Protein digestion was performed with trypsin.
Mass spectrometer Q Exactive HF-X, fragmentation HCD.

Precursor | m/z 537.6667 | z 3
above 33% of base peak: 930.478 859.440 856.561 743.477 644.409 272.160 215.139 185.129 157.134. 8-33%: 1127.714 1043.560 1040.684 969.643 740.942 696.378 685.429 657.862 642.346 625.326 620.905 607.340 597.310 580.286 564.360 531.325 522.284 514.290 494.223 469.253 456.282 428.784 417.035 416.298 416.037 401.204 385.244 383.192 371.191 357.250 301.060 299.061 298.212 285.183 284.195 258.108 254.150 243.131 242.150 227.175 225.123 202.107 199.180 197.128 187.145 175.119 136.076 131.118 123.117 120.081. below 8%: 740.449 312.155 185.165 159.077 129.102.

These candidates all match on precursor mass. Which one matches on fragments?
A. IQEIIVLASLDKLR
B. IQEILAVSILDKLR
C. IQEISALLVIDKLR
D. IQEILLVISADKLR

Pick C, IQEISALLVIDKLR.

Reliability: 99%
Fragment annotation:
743.477 → y6
644.409 → y5
272.160 → ISA internal
856.561 → y7
242.150 → b2
1127.714 → y10
531.325 → y4
564.360 → y10^2
416.298 → y3
385.244 → ISAL internal
254.150 → ISA-18 internal
969.643 → y8
225.123 → b2-17
740.942 → y13-17^2
371.191 → b3
175.119 → y1
685.429 → y12^2
401.204 → EISA internal
620.905 → y11^2
1040.684 → y9
642.346 → b6
428.784 → y7^2
740.449 → y13-18^2
Looks chimeric with: ALLTGLLAYVQANHK [z=3] - b2 185.129, b3 298.212, b5 456.282, y4 469.253, y5 597.310, y6 696.378, y7 859.440, y8 930.478, y9 1043.560